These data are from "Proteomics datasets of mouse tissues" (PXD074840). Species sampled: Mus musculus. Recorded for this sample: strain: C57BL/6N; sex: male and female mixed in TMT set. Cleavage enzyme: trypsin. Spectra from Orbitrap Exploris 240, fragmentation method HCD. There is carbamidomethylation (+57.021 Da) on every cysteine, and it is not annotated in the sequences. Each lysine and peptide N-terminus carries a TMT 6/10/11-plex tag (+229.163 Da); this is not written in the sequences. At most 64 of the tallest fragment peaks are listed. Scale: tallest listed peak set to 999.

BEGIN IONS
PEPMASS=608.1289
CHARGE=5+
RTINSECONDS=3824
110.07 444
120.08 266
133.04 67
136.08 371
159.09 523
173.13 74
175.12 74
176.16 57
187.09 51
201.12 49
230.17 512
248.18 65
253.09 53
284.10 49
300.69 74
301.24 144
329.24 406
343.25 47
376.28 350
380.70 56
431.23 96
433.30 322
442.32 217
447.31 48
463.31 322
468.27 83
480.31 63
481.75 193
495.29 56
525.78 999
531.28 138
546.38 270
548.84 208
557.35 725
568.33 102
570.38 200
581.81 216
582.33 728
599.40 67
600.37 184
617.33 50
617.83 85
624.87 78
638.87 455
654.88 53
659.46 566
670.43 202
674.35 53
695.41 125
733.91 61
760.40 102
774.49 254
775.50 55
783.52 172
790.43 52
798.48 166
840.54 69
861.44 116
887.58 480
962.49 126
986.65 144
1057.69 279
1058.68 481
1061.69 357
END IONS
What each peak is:
y(1) +K: 376.28
y(2) +S: 463.31
y(3) +H: 600.37
y(3)++: 300.69
y(4) +C: 760.40
y(4)++: 380.70
y(5) +T: 861.44
y(5)++: 431.23
y(6) +T: 962.49
y(6)++: 481.75
y(7)++ +V: 531.28
y(8)++ +T: 581.81
y(9)++ +A: 617.33
y(10)++ +N: 674.35
b(1) +I: 343.25
b(2) +V: 442.32
b(4) +GA: 570.38
b(6) +PM: 798.48
b(7)++ +H: 468.27
b(8)++ +D: 525.78
b(9)++ +L: 582.33
b(10)++ +L: 638.87
b(11)++ +L: 695.41
int(TV-CO): 173.13
int(TV): 201.12
int(HD): 253.09
imm(H): 110.07
imm(C(cam)): 133.04
imm(W): 159.09
intact tag: 230.17
Candidates, best first:
- IVGAPMHDLLLWNNATVTTCHSK (99%)
Modified residues: only the fixed ones | Formula: C129[13C]8H220N34[15N]2O37S2 | Theoretical neutral mass: 3035.6091 Da | Mass error: -0.3 ppm | Explained intensity: 50% | Cleavages seen: 19 of 22 | From protein: C-1-tetrahydrofolate synthase, cytoplasmic (Mthfd1, Q922D8) | Residues the ladder does not order: G3-A4, P5-M6, W12-N13
Likely also present: VLDILGK (2+), giving y(2) 433.30, y(3) 546.38, b(3) 557.35, y(4) 659.46, b(4) 670.43, y(5) 774.49, b(5) 783.52, b(6) 840.54, y(6) 887.58